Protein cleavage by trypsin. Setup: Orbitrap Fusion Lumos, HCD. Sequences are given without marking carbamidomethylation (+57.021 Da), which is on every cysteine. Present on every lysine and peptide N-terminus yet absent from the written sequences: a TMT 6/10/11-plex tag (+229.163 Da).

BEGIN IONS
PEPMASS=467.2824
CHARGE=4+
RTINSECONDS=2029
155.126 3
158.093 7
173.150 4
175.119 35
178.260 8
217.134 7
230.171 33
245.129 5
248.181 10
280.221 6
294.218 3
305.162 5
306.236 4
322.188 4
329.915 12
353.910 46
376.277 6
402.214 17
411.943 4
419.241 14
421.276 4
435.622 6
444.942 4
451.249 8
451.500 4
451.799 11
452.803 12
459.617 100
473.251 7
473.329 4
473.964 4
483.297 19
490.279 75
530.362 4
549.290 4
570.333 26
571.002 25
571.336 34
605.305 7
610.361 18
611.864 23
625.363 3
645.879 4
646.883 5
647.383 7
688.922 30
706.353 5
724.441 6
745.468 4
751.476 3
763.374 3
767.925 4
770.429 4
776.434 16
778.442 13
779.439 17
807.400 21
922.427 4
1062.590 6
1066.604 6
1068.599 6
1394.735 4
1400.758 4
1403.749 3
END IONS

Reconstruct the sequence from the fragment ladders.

Precursor: m/z 467.2824; charge: 4+; neutral mass: 1865.100 Da.

y series, reading in from the C-terminus, initial value water plus a proton (19.018):
y1 175.119: +156.101 = R
y2 322.188: +147.069 = F
y3 419.241: +97.053 = P
y4 490.279: +71.038 = A
y5 605.305: +115.026 = D
y6 706.353: +101.048 = T
y7 807.400: +101.047 = T
y8 922.427: +115.027 = D
From the end of the y ladder to the whole peptide (MH+): 943.68 = a gap consistent with K(+229.16) + K(+229.16), after taking off the terminal +229.16

These singly charged ions give only part of the sequence: [gap 943.68]DTTDAPFR.

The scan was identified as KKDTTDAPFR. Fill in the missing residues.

Gap 943.68 -> (+229.16)-K(+229.16)K(+229.16) (943.679)
Calculated mass 1865.098 Da; observed 1865.100 Da.

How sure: firm, 99%
Fragment ions:
mz,ion
158.09,y1-NH3+
175.12,y1+
217.13,int(PF-CO)
230.17,tag ion
245.13,int(PF)
294.22,b1++
305.16,y2-NH3+
322.19,y2+
353.91,b3+++
402.21,y3-NH3+
419.24,y3+
421.28,b5+++
459.62,b6+++
473.25,y4-NH3+
483.30,b7+++
490.28,y4+
530.36,b3++
605.31,y5+
688.92,b6++
706.35,y6+
724.44,b7++
807.40,y7+
922.43,y8+